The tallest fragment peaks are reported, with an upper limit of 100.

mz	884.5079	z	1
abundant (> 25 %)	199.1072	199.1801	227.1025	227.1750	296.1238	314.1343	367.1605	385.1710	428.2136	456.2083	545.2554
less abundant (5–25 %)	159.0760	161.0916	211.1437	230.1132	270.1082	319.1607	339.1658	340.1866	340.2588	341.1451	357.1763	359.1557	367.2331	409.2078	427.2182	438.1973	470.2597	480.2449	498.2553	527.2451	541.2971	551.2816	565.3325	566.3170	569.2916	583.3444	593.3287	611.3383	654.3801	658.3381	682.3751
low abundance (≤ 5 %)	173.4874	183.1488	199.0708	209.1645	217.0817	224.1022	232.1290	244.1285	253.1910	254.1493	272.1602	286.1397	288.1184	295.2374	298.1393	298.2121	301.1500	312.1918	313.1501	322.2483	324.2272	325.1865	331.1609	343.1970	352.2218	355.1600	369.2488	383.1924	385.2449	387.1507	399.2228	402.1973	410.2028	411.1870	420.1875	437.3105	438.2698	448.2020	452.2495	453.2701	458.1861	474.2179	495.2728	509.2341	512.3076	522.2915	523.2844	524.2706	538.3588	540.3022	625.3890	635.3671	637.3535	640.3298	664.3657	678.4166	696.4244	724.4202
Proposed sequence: LLLPESAAA
Est. probability: 98%
Modifications: none | Molecular formula: C40H69N9O13 | Matched intensity: 50% | Bonds covered: 6 of 8 | Species: Homo sapiens | Measured neutral mass: 883.501 Da | Order not shown by the fragments: none
Explained peaks: 161.09: y2, 199.18: a2, 227.18: b2, 230.11: internal-SAA, 232.13: y3, 270.11: internal-ESA-H2O, 288.12: internal-ESA, 296.12: internal-PES-H2O, 301.15: y4-H2O, 314.13: internal-PES, 319.16: y4, 324.23: internal-LLP, 340.19: internal-LPE, 340.26: b3, 359.16: internal-ESAA, 385.17: internal-PESA, 427.22: internal-LPES, 437.31: b4, 448.20: y5, 453.27: internal-LLPE, 456.21: internal-PESAA, 527.25: y6-H2O, 545.26: y6, 640.33: y7-H2O, 658.34: y7, 696.42: a7, 724.42: b7

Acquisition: Sample: Homo sapiens. Take into account that no protease digestion was applied to these peptides. Acquired on Orbitrap Fusion.